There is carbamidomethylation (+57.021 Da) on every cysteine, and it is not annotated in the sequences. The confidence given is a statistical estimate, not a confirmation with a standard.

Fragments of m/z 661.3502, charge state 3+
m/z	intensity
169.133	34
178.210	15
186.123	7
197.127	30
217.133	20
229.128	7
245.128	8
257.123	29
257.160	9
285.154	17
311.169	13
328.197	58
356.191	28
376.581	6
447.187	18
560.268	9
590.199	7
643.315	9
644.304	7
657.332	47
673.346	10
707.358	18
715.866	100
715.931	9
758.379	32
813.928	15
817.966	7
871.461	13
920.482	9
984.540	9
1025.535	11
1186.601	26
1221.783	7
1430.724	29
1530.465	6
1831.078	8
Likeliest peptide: AAGGVPVPFSDLLTPEFHK
ID confidence: 99%
Mods: none; Molecular formula: C93H140N22O26; From protein: Lipolytic enzyme, G-D-S-L (MSMEI_5133, I7G775); Species: Mycolicibacterium smegmatis
Explained peaks: {"y12 2+": 715.866, "a5": 328.197, "y5": 657.332, "int VP-CO": 169.133, "y6": 758.379, "int VP": 197.127, "y12": 1430.724, "b4": 257.123, "b5": 356.191, "y10": 1186.601, "int PF-CO": 217.133, "int PFSD": 447.187, "y12-NH3 2+": 707.358, "int AGGV": 285.154, "y14 2+": 813.928, "y7": 871.461, "int GGVP": 311.169, "y8": 984.540, "y17 2+": 920.482, "int PFSDL": 560.268, "int PF": 245.128, "a4": 229.128}

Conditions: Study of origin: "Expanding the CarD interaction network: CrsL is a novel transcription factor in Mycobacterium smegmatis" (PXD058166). Sample origin: Mycolicibacterium smegmatis. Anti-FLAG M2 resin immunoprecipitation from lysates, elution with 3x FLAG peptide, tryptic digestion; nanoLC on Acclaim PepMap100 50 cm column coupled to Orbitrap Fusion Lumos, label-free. Proteins were cut into peptides with trypsin. Recorded with HCD fragmentation (instrument: Orbitrap Fusion Lumos).